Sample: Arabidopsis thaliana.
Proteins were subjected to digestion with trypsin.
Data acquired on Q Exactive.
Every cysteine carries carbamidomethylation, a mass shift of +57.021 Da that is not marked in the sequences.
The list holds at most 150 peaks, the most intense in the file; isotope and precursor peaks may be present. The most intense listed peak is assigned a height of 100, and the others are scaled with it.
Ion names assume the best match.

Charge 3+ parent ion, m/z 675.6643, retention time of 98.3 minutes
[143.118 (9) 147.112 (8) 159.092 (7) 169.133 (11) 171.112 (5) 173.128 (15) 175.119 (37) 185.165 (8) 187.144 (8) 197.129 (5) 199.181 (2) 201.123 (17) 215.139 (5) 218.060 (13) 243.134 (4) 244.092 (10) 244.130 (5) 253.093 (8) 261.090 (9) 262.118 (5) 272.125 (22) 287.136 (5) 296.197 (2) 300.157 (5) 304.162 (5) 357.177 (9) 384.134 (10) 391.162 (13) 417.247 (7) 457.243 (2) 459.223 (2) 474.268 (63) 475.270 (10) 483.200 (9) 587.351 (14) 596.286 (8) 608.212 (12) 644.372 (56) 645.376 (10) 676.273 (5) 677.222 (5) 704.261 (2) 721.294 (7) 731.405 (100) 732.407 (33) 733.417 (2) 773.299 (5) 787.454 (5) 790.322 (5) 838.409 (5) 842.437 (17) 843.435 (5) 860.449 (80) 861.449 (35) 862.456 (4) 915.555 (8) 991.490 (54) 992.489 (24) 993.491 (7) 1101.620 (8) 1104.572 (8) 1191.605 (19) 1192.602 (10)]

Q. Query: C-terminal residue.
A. That is arginine (R).

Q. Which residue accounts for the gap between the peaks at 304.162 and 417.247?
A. The gap amounts to 113.085; the matching residue is leucine or isoleucine (L/I) at residue mass 113.084.

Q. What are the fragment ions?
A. internal GL-CO = 143.12, internal GL = 171.11, internal IS-CO = 173.13, y1 = 175.12, internal IS = 201.12, internal EL-CO = 215.14, b2 = 218.06, internal EL = 243.13, internal NE = 244.09, internal ME = 261.09, internal FN = 262.12, y2-NH3 = 287.14, internal GLE = 300.16, y2 = 304.16, internal NEL = 357.18, internal FNE = 391.16, y3 = 417.25, y4-NH3 = 457.24, y4 = 474.27, y4 M+1 = 475.27, y5 = 587.35, b5 = 608.21, y6 = 644.37, y6 M+1 = 645.38, b6 = 721.29, y7 = 731.41, y7 M+1 = 732.41, y7 M+2 = 733.42, y8-H2O = 842.44, y8-H2O M+1 = 843.44, y8 = 860.45, y8 M+1 = 861.45, y8 M+2 = 862.46, y9 = 991.49, y9 M+1 = 992.49, y9 M+2 = 993.49, y10 = 1104.57, y11 = 1191.61, y11 M+1 = 1192.60

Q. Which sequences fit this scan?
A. GCFNELISLMESGLGLER
Confidence: 99%

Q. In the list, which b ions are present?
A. b2, b5 and b6.

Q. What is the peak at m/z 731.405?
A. m/z 731.405: y7, the last 7 residues (SGLGLER), charge 1+.

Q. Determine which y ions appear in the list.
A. y1, y2, y3, y4, y5, y6, y7, y8, y9, y10 and y11.

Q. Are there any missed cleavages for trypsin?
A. None were missed.